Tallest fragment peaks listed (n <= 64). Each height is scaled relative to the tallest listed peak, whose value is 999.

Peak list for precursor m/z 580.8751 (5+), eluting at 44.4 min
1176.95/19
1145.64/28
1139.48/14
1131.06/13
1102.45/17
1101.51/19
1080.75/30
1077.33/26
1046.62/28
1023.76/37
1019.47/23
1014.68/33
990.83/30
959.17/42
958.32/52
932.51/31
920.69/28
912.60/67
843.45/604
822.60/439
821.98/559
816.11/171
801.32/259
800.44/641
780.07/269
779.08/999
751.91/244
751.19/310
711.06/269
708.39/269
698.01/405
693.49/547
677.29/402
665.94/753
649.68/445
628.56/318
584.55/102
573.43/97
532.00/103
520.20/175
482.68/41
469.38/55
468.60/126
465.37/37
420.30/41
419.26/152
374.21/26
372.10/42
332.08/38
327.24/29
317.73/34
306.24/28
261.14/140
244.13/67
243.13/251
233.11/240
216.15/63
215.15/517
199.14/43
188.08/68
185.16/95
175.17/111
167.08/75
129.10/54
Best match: LEMEM(ox)EAARHEHQVMLMRQDLMR
Estimated confidence: low, 55%
Runners-up: LEM(ox)EMEAARHEHQVMLMRQDLMR (very low, 30%); LEMEMEAARHEHQVM(ox)LMRQDLMR (very low, 10%)
Localization is not certain.
Protein match: Non-POU domain-containing octamer-binding protein (NONO, Q15233)
Annotated peaks (best match):
1176.95/19 [?]
1145.64/28 [?]
1139.48/14 [?]
1131.06/13 [?]
1102.45/17 [?]
1101.51/19 [?]
1080.75/30 [?]
1077.33/26 [b9]
1046.62/28 [?]
1023.76/37 [?]
1019.47/23 [?]
1014.68/33 [?]
990.83/30 [y15++]
959.17/42 [?]
958.32/52 [?]
932.51/31 [y7-NH3]
920.69/28 [?]
912.60/67 [y14++]
843.45/604 [y20+++]
822.60/439 [?]
821.98/559 [?]
816.11/171 [?]
801.32/259 [?]
800.44/641 [y19+++ or y6-H2O]
780.07/269 [?]
779.08/999 [b6 or y12++]
751.91/244 [?]
751.19/310 [y18+++]
711.06/269 [y11++]
708.39/269 [y17+++]
698.01/405 [?]
693.49/547 [?]
677.29/402 [?]
665.94/753 [?]
649.68/445 [?]
628.56/318 [?]
584.55/102 [?]
573.43/97 [?]
532.00/103 [y8++]
520.20/175 [y12+++]
482.68/41 [?]
469.38/55 [?]
468.60/126 [?]
465.37/37 [?]
420.30/41 [y3 M+1]
419.26/152 [y3]
374.21/26 [b3]
372.10/42 [?]
332.08/38 [?]
327.24/29 [?]
317.73/34 [?]
306.24/28 [y2]
261.14/140 [?]
244.13/67 [?]
243.13/251 [b2]
233.11/240 [?]
216.15/63 [?]
215.15/517 [a2]
199.14/43 [?]
188.08/68 [?]
185.16/95 [?]
175.17/111 [y1]
167.08/75 [?]
129.10/54 [?]

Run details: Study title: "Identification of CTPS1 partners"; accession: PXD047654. Sample: Homo sapiens. The sample: strain: HEK293T; material: cells; extract: GFP-Trap immunoprecipitate, on-bead tryptic digest. Digestion protease: trypsin. Data were collected with HCD fragmentation on Orbitrap Fusion. Fragments were measured at unit resolution, so match them within 0.5 m/z.